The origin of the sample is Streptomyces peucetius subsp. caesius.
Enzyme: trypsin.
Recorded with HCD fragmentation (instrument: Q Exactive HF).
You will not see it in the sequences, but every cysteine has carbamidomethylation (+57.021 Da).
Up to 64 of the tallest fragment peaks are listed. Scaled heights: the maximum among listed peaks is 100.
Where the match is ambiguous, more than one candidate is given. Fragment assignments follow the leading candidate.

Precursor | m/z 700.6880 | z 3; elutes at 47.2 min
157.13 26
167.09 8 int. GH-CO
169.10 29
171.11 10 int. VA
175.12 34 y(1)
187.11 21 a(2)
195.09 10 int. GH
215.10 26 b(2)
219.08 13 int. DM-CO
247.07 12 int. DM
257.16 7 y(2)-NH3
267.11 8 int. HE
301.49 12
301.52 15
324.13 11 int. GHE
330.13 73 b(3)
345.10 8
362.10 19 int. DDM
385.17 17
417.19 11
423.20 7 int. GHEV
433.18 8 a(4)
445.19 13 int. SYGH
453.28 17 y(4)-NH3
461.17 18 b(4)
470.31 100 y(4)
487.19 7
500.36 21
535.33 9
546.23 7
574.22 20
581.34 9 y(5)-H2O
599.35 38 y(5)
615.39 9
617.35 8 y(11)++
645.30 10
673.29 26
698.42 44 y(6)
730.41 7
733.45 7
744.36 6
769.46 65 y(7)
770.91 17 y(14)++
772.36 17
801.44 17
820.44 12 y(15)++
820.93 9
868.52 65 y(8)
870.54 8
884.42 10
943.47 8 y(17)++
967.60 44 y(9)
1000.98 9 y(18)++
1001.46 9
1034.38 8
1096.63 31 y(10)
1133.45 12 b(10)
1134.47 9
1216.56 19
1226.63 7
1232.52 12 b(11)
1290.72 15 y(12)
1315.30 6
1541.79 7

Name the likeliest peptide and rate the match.
VDDMVSYGHEVVAVEPVVR - 0.99

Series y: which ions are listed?
y1, y4, y5, y6, y7, y8, y9, y10, y11, y12, y14, y15, y17 and y18.

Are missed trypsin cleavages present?
The peptide contains none.